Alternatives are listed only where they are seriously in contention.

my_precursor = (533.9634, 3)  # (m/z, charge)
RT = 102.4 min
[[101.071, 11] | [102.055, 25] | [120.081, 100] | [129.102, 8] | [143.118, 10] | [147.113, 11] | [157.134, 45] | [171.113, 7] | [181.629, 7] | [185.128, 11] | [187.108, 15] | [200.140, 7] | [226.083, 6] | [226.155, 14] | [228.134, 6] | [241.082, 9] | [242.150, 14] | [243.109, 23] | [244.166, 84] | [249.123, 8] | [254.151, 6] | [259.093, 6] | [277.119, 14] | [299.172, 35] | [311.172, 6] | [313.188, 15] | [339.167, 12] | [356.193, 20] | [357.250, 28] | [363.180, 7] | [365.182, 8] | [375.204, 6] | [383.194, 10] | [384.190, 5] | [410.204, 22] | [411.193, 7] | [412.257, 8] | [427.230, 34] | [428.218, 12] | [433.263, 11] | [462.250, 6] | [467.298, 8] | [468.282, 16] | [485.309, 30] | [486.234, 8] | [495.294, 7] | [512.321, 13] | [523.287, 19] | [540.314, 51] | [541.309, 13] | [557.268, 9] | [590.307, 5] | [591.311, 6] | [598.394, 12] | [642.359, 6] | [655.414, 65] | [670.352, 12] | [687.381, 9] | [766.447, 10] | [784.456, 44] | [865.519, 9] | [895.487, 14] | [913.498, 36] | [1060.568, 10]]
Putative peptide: AIQNLFEEGIQLPK
Estimated confidence: 99%
Formula: C73H118N18O22
Monoisotopic mass: 1598.8668 Da
Intensity explained: 84%
Cleavages seen: 12 of 13
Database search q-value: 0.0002
Interpreted peaks: 120.08 (imm(F)); 244.17 (y2); 655.41 (y6); 540.31 (b5); 157.13 (a2); 784.46 (y7); 913.50 (y8); 299.17 (int(GIQ)); 427.23 (b4); 485.31 (y4); 357.25 (y3); 102.06 (imm(E)); 243.11 (int(QN)); 410.20 (b4-NH3); 356.19 (int(IQN)); 523.29 (b5-NH3); 468.28 (y4-NH3); 313.19 (b3); 895.49 (y8-H2O); 226.16 (y2-H2O); 277.12 (int(FE)); 242.15 (int(IQ)); 512.32 (a5); 670.35 (b6-NH3); 598.39 (y5); 185.13 (b2); 101.07 (imm(Q)); 147.11 (y1); 143.12 (int(GI-CO)); 766.45 (y7-H2O); 1060.57 (y9); 241.08 (int(EE-H2O)); 687.38 (b6); 467.30 (y4-H2O); 249.12 (int(FE-CO)); 129.10 (y1-H2O); 412.26 (int(GIQL)); 200.14 (int(NL-CO)); 171.11 (int(GI)); 259.09 (int(EE)); 228.13 (int(NL)); 375.20 (int(NLF))

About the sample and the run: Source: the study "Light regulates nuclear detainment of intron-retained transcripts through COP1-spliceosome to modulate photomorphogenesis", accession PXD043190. Sample origin: Arabidopsis thaliana. Conditions of this sample: genotype: DCS3 overexpression (HA tag); treatment: immunoprecipitation bait DCS3 (HA tag). For digestion, trypsin was used. These are HCD spectra acquired on Orbitrap Fusion.